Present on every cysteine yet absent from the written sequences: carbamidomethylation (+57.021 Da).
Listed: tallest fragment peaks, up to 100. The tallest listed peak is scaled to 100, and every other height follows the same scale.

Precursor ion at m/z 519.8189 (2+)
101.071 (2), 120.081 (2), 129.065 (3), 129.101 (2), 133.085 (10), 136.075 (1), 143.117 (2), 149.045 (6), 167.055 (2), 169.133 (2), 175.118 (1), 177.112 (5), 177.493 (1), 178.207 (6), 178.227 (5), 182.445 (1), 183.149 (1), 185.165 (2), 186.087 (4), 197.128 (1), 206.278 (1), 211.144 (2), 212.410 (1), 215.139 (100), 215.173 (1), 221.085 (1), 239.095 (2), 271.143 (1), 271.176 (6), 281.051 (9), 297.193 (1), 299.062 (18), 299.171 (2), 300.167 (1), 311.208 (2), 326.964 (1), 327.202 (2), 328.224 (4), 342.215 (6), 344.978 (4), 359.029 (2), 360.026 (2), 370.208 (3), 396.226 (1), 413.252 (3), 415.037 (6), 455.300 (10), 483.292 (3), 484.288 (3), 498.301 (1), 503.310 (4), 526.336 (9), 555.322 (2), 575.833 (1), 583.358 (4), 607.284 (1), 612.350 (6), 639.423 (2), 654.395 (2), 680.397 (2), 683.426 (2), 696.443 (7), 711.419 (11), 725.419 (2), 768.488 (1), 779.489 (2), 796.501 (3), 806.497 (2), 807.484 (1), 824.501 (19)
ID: GAGLAK[GG]VLPV - 0.99
PTMs: a diglycine remnant of ubiquitin on K6
Formula: C47H83N13O13
Monoisotopic mass: 1037.6233 Da
Matched intensity: 59%
Species: Homo sapiens
Measured neutral mass: 1037.623 Da
Order not shown by the fragments: G1-A2, P9-V10
Labelled peaks: 215.139 [y2] | 328.224 [y3] | 129.065 [b2] | 186.087 [b3] | 299.171 [b4] | 370.208 [b5] | 612.350 [b6] | 711.419 [b7] | 824.501 [b8] | 197.128 [y2-H2O] | 806.497 [b8-H2O] | 807.484 [b8-NH3] | 101.071 [a2] | 271.176 [a4] | 342.215 [a5] | 796.501 [a8] | 183.149 [internal LP-CO] | 211.144 [internal LP] | 413.252 [internal AK[GG]V] | 455.300 [internal K[GG]VL] | 484.288 [internal GLAK[GG]] | 526.336 [internal LAK[GG]V]

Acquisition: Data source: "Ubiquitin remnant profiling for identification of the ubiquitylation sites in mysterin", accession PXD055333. In terms of species, the sample is from Homo sapiens. Recorded for this sample: strain: HEK293T; material: cells; genotype: mysterin ATPase mutant (K2426A/K2775A) overexpression; extract: K-ε-GG ubiquitin remnant peptide enrichment. Enzymatic digestion was performed using trypsin. Instrument used: Orbitrap Fusion Lumos. Fragmentation used: HCD.